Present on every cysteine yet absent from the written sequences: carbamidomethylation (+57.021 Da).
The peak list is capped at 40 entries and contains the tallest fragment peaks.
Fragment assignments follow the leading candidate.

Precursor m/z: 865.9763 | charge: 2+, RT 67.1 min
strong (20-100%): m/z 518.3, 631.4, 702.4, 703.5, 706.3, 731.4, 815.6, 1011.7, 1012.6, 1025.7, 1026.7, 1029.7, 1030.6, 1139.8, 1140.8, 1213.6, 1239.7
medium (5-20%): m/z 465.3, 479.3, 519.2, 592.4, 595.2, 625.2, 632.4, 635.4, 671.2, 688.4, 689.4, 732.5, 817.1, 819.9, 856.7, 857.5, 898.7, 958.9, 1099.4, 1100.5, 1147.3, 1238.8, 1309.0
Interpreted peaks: 465.3 a(4) | 518.3 y(4) | 519.2 y(4) 13C | 592.4 b(5) | 631.4 y(5) | 632.4 y(5) 13C | 688.4 b(6)-H2O | 689.4 b(6)-NH3 | 702.4 y(6) | 703.5 y(6) 13C | 706.3 b(6) | 815.6 y(7) | 1011.7 b(9)-H2O | 1025.7 y(9) | 1026.7 y(9) 13C | 1029.7 b(9) | 1030.6 b(9) 13C | 1139.8 y(10) | 1213.6 b(11) | 1238.8 y(11)
Top hit: LDTYVNPLIAISQQR, probability 99%
Chemical formula: C77H127N21O24
Calculated mass: 1729.9363 Da
Mass error: +1.0 ppm
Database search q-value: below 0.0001
Precursor neutral mass: 1729.938 Da

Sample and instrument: This sample is of Cutibacterium granulosum DSM 20700 origin. enzyme=trypsin. Tandem mass spectra were obtained on Orbitrap Fusion Lumos by means of CID fragmentation. The fragment scans are low resolution (about ±0.5 m/z).